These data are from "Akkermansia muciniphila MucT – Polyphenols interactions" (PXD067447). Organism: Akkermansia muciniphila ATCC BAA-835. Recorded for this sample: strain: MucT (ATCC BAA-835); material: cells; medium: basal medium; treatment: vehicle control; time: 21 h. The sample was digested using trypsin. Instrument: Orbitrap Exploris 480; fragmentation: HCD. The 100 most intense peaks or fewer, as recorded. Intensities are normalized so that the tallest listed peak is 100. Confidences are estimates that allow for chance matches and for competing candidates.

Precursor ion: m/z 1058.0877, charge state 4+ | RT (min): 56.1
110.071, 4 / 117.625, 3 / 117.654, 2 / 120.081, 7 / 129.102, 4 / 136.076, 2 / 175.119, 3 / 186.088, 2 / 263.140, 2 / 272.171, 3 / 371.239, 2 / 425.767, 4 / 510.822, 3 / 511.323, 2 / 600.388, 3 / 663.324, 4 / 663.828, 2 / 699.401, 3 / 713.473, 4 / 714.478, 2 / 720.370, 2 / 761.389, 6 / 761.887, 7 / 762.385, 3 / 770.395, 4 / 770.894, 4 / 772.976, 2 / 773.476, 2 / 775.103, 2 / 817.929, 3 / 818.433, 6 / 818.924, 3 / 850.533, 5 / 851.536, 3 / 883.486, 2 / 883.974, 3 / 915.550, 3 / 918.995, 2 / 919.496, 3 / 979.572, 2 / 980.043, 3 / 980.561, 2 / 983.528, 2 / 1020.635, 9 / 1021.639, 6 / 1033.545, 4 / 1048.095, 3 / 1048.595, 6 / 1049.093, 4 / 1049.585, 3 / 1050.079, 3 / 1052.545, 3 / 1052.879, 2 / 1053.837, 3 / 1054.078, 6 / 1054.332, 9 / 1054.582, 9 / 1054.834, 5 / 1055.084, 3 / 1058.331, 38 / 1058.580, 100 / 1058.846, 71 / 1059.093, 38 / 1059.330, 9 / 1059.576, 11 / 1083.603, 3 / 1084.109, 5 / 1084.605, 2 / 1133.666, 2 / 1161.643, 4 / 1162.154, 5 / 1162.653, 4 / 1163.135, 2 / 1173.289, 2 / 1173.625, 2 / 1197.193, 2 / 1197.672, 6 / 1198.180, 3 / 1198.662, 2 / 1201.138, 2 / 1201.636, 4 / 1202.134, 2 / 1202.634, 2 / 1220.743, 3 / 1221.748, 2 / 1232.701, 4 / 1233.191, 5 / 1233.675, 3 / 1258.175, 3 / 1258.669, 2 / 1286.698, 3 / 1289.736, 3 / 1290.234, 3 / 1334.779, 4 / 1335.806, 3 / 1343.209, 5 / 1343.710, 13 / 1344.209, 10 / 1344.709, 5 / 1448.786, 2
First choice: NAENLEAERLNALTLLAAGVAHEIGNPLNSIGLHLQLLAR
ID confidence: tentative
Also possible: NAENIEAERLNALTLLAAGVAHEIGNPLNSIGLHLQLLAR, tentative
Interpreted peaks for the leading candidate: 175.119 y1+; 600.388 y5+; 713.473 y6+; 850.533 y7+; 425.767 y7++; 1020.635 y9+; 510.822 y9++; 1220.743 y11+; 1334.779 y12+; 772.976 y14++; 979.572 y18++; 1048.095 y19++; 1083.603 y20++; 1161.643 y22++; 1197.193 y23++; 1232.701 y24++; 186.088 b2+; 663.324 b12++; 770.395 b14++; 883.486 b16++; 918.995 b17++; 1201.138 b23++; 1343.209 b26++; 761.389 b14-H2O++; 761.887 b14-NH3++; 817.929 b15-H2O++; 818.433 b15-NH3++; 1053.837 precursor-NH3++++; 110.071 imm. H; 511.323 y9++ isotope; 663.828 b12++ isotope; 714.478 y6+ isotope; 762.385 b14-NH3++ isotope; 770.894 b14++ isotope; 773.476 y14++ isotope; 851.536 y7+ isotope; 919.496 b17++ isotope; 1021.639 y9+ isotope; 1048.595 y19++ isotope; 1049.093 y19++ 2nd isotope; 1049.585 y19++ 3rd isotope; 1084.109 y20++ isotope; 1084.605 y20++ 2nd isotope; 1162.154 y22++ isotope; 1162.653 y22++ 2nd isotope; 1201.636 b23++ isotope; 1202.134 b23++ 2nd isotope; 1202.634 b23++ 3rd isotope; 1221.748 y11+ isotope; 1343.710 b26++ isotope; 1344.209 b26++ 2nd isotope; 1344.709 b26++ 3rd isotope